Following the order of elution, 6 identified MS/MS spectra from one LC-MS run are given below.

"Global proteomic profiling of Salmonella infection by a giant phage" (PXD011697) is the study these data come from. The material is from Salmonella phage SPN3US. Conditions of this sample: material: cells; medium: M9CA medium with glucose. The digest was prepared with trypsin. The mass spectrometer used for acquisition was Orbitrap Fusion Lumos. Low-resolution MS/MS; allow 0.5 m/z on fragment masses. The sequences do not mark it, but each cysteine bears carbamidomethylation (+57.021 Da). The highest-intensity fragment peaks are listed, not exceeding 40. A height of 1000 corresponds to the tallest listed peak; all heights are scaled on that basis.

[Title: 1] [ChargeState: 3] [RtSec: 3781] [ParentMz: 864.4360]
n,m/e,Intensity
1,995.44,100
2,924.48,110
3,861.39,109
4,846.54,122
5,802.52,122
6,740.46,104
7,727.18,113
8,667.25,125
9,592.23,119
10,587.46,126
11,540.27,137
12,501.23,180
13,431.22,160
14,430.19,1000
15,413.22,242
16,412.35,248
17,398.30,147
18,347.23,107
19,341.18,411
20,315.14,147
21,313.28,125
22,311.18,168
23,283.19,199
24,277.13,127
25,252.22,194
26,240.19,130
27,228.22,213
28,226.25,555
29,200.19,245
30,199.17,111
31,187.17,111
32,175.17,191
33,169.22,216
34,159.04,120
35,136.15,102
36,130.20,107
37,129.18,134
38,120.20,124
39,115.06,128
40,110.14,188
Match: NLLAQPTVSTAAPATQTDAPAAAPQGE [very likely, 90%]
Modifications: none
Elemental formula: C110H179N31O41
Error: -0.5 ppm
Explained intensity: 41%
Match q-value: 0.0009
Precursor neutral mass: 2590.286 Da
Marked peaks: 187.17 (y2-H2O+), 200.19 (a2+), 228.22 (b2+), 315.14 (y3-H2O+), 341.18 (b3+), 412.35 (b4+), 430.19 (y4+), 431.22 (y4+ isotope), 501.23 (y5+), 540.27 (b5+), 740.46 (y8+), 924.48 (b9+)

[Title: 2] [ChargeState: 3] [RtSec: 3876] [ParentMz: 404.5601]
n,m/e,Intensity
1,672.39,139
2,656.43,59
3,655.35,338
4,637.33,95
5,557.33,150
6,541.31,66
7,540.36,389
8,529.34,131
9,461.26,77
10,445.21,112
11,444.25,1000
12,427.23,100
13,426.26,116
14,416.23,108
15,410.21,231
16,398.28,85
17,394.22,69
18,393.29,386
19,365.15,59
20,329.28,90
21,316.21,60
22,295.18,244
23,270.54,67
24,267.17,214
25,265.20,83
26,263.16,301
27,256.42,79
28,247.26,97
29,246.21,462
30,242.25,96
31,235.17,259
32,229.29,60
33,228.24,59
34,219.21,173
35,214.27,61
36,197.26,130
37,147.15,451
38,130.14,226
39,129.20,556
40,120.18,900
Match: KISDIDFFVK [near certain, 99%]
Modifications: none
Elemental formula: C58H90N12O16
Error: -1.1 ppm
Explained intensity: 71%
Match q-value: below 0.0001
Precursor neutral mass: 1210.658 Da
Marked peaks: 120.18 (F immonium), 129.20 (y1-H2O+), 147.15 (y1+), 197.26 (y3++), 214.27 (a2+), 228.24 (y2-H2O+), 242.25 (b2+), 246.21 (y2+), 329.28 (b3+), 393.29 (y3+), 394.22 (y3+ isotope), 410.21 (b7++), 426.26 (b4-H2O+), 444.25 (b4+), 445.21 (b4+ isotope), 540.36 (y4+), 541.31 (y4+ isotope), 557.33 (b5+), 637.33 (y5-H2O+), 655.35 (y5+), 656.43 (y5+ isotope), 672.39 (b6+)

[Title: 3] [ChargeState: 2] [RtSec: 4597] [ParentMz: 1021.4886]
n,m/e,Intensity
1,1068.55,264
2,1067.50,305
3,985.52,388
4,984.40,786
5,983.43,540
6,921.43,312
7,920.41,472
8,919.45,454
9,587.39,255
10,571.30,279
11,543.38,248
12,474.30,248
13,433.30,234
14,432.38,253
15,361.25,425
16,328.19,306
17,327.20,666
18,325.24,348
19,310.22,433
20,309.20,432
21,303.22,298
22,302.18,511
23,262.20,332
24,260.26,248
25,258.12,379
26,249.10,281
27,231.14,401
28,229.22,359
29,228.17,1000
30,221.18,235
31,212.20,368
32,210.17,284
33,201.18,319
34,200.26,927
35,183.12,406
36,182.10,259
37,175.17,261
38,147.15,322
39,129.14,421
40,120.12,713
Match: QVVFNPNLFPYENM(+15.99)EGK [very likely, 90%]
Modifications: oxidation on M14
Elemental formula: C93H136N22O28S
Error: +0.6 ppm
Explained intensity: 39%
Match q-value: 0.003
Precursor neutral mass: 2040.963 Da
Marked peaks: 120.12 (F immonium), 129.14 (y1-H2O+), 147.15 (y1+), 200.26 (a2+), 210.17 (b2-H2O+), 228.17 (b2+), 309.20 (b3-H2O+), 310.22 (b3-NH3+), 327.20 (b3+), 474.30 (b4+), 571.30 (b5-NH3+), 983.43 (y8+)

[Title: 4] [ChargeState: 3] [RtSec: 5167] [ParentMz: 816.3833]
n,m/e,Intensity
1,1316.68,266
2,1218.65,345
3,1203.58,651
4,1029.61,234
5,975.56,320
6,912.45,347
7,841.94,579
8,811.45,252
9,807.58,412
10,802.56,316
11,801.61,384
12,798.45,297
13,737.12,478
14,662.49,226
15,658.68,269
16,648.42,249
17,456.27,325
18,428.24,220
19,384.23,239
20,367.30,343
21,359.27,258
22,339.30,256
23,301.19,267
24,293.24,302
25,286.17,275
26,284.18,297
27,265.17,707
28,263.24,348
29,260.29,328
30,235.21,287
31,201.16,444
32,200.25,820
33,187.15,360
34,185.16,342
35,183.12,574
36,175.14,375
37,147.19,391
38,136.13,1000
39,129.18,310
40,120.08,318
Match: YEQDDNPLGVIGSFTYTEKDR [very likely, 90%]
Modifications: none
Elemental formula: C107H159N27O39
Error: -0.3 ppm
Explained intensity: 41%
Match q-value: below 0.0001
Precursor neutral mass: 2446.128 Da
Marked peaks: 120.08 (F immonium), 136.13 (Y immonium), 175.14 (y1+), 265.17 (a2+), 293.24 (b2+), 648.42 (y5+), 658.68 (y11++), 737.12 (y13++), 811.45 (y6+), 841.94 (y15++), 912.45 (y7+), 975.56 (b8+), 1203.58 (y10+), 1316.68 (y11+)

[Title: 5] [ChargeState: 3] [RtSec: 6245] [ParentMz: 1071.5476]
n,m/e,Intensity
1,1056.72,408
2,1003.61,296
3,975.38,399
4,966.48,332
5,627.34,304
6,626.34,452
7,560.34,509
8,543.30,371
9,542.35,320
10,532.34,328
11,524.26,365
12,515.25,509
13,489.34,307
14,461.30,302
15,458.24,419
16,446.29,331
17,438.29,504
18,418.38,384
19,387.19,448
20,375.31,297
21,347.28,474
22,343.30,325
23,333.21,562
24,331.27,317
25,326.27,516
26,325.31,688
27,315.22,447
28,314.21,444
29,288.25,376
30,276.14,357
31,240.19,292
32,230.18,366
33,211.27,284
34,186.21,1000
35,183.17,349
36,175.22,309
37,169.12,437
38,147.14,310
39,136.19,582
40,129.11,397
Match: GQFAGVPLNLLGDKTTADYVDAGYWAASAIK [very likely, 90%]
Modifications: none
Elemental formula: C147H222N36O45
Error: +0.6 ppm
Explained intensity: 38%
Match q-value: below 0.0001
Precursor neutral mass: 3211.621 Da
Marked peaks: 129.11 (y1-H2O+), 136.19 (Y immonium), 147.14 (y1+), 169.12 (b2-NH3+), 186.21 (b2+), 315.22 (b3-H2O+), 331.27 (y3+), 333.21 (b3+), 418.38 (y4+), 461.30 (b5+), 489.34 (y5+), 542.35 (b6-H2O+ or y6-H2O+), 560.34 (y6+ or b6+), 966.48 (y9+)

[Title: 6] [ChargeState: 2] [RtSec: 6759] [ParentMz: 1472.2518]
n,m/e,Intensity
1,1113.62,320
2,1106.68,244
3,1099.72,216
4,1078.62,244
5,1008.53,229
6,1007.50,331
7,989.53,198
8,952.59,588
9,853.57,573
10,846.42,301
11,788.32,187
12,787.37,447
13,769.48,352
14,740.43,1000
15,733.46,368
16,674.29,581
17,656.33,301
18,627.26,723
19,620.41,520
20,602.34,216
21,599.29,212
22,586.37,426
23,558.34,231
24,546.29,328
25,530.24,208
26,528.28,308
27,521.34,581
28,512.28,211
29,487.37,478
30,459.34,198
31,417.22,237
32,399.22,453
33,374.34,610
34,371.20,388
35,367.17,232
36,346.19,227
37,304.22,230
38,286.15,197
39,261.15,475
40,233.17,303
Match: SDTLEQIYGIPMGILPHPAGAAPVSFVY [very likely, 90%]
Modifications: none
Elemental formula: C137H207N31O39S
Error: +0.1 ppm
Explained intensity: 36%
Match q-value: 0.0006
Precursor neutral mass: 2942.489 Da
Marked peaks: 286.15 (b3-H2O+), 304.22 (b3+), 399.22 (b4-H2O+), 417.22 (b4+), 528.28 (b5-H2O+), 546.29 (b5+), 656.33 (b6-H2O+), 674.29 (b6+), 769.48 (b7-H2O+), 787.37 (b7+), 788.32 (b7+ isotope), 853.57 (y8+), 989.53 (b9-H2O+), 1007.50 (b9+), 1008.53 (b9+ isotope), 1078.62 (y11+)